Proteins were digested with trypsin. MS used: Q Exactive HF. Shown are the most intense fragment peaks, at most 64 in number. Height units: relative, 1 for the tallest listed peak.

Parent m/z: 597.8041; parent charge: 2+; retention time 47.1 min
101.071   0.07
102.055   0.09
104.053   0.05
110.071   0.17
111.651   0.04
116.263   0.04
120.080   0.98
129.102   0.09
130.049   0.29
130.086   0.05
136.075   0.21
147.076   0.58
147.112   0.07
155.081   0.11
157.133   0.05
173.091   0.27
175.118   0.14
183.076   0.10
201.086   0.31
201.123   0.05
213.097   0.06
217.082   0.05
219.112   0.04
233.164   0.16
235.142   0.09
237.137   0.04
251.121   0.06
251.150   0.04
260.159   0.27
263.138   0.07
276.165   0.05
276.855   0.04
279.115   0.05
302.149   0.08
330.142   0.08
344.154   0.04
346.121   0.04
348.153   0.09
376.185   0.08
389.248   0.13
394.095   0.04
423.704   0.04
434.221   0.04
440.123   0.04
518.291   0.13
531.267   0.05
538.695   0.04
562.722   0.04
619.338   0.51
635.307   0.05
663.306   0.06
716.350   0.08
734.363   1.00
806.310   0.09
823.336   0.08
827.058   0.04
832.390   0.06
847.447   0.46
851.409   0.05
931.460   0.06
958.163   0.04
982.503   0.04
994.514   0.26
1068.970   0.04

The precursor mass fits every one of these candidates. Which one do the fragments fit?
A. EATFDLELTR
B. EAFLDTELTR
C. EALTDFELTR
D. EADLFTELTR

B, EAFLDTELTR.

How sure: secure, 99%
Labelled peaks: 734.363 -> y6; 120.080 -> imm. F; 619.338 -> y5; 847.447 -> y7; 201.086 -> b2; 173.091 -> a2; 994.514 -> y8; 175.118 -> y1; 518.291 -> y4; 389.248 -> y3; 183.076 -> b2-H2O; 102.055 -> a1; 348.153 -> b3; 716.350 -> y6-H2O; 330.142 -> b3-H2O; 376.185 -> int FLD; 276.165 -> y2; 217.082 -> int DT; 346.121 -> int DTE; 219.112 -> int AF